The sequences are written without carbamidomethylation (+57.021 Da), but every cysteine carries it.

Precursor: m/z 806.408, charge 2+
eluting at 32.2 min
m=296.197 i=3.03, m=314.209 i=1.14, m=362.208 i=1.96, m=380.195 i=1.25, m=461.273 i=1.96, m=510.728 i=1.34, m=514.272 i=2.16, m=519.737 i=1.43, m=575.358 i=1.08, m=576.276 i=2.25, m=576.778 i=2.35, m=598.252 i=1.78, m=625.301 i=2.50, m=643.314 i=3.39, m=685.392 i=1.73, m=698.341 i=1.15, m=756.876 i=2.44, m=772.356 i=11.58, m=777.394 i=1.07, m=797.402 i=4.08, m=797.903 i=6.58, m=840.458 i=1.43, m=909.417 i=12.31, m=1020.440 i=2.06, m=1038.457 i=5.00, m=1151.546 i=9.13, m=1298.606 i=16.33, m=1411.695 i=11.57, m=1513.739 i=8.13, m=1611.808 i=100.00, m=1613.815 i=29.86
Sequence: VTLFLEHEETTHR (99%)
PTMs: none; Monoisotopic mass: 1610.8053 Da; Matched intensity: 83%; Bond coverage: 9 of 12; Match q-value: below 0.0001; Protein: Complement C4 (LOC106573398, A0ABM3EVL7); Residues: 53-65
Fragment assignments:
514.272,y4
643.314,y5
772.356,y6
909.417,y7
1038.457,y8
519.737,y8++
1151.546,y9
576.276,y9++
1298.606,y10
1411.695,y11
756.876,y12++
314.209,b3
461.273,b4
840.458,b7
625.301,y5-H2O
1020.440,y8-H2O
510.728,y8-H2O++
296.197,b3-H2O
685.392,b6-H2O
797.402,precursor-H2O++
797.903,precursor-NH3++
1611.808,precursor
362.208,internal TLF
380.195,internal LEH
576.778,y9++ M+1

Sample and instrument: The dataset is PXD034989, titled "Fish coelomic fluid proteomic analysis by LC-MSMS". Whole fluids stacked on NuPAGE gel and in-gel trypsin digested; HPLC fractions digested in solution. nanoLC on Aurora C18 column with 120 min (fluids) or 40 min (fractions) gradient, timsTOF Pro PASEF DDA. Cleaved with trypsin. Mass spectrometer used: timsTOF Pro.